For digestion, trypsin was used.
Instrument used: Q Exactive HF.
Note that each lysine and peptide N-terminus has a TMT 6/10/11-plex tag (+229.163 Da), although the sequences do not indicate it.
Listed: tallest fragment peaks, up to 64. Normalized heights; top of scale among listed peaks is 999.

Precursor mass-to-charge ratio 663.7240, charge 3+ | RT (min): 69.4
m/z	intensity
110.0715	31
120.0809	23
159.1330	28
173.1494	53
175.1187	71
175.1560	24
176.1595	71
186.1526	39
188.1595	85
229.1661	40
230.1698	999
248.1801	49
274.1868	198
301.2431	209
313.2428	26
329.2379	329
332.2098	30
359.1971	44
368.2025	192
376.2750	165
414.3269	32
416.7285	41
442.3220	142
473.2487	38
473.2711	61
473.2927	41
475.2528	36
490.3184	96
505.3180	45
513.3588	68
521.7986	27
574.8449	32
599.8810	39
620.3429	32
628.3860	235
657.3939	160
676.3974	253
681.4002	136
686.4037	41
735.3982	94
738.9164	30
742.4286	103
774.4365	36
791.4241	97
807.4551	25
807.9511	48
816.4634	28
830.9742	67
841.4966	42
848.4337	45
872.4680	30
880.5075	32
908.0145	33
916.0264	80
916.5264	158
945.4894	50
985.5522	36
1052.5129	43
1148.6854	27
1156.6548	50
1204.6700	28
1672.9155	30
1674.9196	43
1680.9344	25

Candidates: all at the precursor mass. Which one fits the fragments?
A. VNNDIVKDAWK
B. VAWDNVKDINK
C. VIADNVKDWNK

C; VIADNVKDWNK.

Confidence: 99%
Ions assigned: 230.1698 intact tag; 301.2431 a1; 329.2379 b1; 376.2750 y1; 414.3269 a2; 442.3220 b2; 473.2927 y2-NH3; 490.3184 y2; 513.3588 b3; 574.8449 y5^2; 599.8810 b7^2; 628.3860 b4; 657.3939 b8^2; 676.3974 y3; 681.4002 y7^2; 686.4037 internal DNVK; 738.9164 y8^2; 742.4286 b5; 774.4365 y9^2; 791.4241 y4; 807.4551 b10^2; 807.9511 b10^2+i; 830.9742 y10^2; 841.4966 b6; 1148.6854 y5